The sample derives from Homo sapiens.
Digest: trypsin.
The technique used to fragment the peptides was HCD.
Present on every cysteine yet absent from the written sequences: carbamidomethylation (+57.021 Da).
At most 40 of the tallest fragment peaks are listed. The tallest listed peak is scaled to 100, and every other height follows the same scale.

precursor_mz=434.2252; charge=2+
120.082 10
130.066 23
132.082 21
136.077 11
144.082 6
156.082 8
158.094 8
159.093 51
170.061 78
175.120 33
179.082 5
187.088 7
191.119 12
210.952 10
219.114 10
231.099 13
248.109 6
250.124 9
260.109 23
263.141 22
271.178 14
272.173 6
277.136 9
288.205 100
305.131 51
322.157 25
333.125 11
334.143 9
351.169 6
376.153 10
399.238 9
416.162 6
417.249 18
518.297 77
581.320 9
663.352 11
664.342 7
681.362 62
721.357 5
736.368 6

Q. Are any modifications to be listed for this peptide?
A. Yes, record deamidation on Q4.

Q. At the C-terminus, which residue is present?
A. Arginine, i.e. R.

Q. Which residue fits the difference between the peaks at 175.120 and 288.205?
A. The separation is 113.085, consistent with leucine or isoleucine (L/I) at residue mass 113.084.

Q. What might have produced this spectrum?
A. WYTQ[Deamidated]LR - secure

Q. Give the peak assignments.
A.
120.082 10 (?)
130.066 23 (?)
132.082 21 (?)
136.077 11 (Y immonium)
144.082 6 (?)
156.082 8 (?)
158.094 8 (y1-NH3)
159.093 51 (W immonium)
170.061 78 (?)
175.120 33 (y1)
179.082 5 (?)
187.088 7 (?)
191.119 12 (?)
210.952 10 (?)
219.114 10 (?)
231.099 13 (internal-TQ[Deamidated])
248.109 6 (?)
250.124 9 (?)
260.109 23 (?)
263.141 22 (?)
271.178 14 (y2-NH3)
272.173 6 (?)
277.136 9 (?)
288.205 100 (y2)
305.131 51 (?)
322.157 25 (a2)
333.125 11 (?)
334.143 9 (?)
351.169 6 (?)
376.153 10 (?)
399.238 9 (y3-H2O)
416.162 6 (?)
417.249 18 (y3)
518.297 77 (y4)
581.320 9 (?)
663.352 11 (y5-H2O)
664.342 7 (y5-NH3)
681.362 62 (y5)
721.357 5 (?)
736.368 6 (?)

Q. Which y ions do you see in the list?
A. y1, y2, y3, y4 and y5.